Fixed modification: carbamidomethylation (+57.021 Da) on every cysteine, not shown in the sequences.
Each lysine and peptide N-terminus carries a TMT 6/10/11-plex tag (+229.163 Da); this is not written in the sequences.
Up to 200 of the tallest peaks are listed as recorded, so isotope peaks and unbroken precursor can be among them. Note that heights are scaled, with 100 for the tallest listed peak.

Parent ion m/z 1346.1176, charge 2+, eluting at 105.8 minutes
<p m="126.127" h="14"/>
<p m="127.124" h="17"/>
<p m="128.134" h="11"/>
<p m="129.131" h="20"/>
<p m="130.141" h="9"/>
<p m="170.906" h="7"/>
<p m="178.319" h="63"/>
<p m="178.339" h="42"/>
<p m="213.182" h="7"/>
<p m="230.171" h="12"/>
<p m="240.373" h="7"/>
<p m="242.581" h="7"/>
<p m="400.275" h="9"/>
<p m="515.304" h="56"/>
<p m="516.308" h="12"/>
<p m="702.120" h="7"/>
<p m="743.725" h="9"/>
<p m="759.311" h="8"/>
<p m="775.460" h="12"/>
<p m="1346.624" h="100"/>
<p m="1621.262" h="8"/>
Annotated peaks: 759.31 y6 | 400.28 b2 | 515.30 b3 | 775.46 b5 | 230.17 intact tag | 126.13 tag reporter | 127.12 tag reporter | 128.13 tag reporter | 129.13 tag reporter | 130.14 tag reporter | 516.31 b3 13C
Leading candidate: GLDIFSAFSSMESTMVYSCSSR
Probability: 0.60
Other contenders: something unlisted (0.40)
Measured neutral mass: 2690.221 Da

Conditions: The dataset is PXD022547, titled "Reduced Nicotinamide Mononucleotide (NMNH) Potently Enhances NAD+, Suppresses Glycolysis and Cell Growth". Sample organism: Homo sapiens. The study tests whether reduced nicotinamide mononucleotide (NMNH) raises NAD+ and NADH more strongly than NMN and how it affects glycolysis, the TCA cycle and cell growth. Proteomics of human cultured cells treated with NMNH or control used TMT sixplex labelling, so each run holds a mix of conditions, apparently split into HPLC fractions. Conditions of this sample: material: cultured cells. Proteins were proteolysed with trypsin. MS2 spectra: HCD, acquired on Orbitrap Fusion Lumos.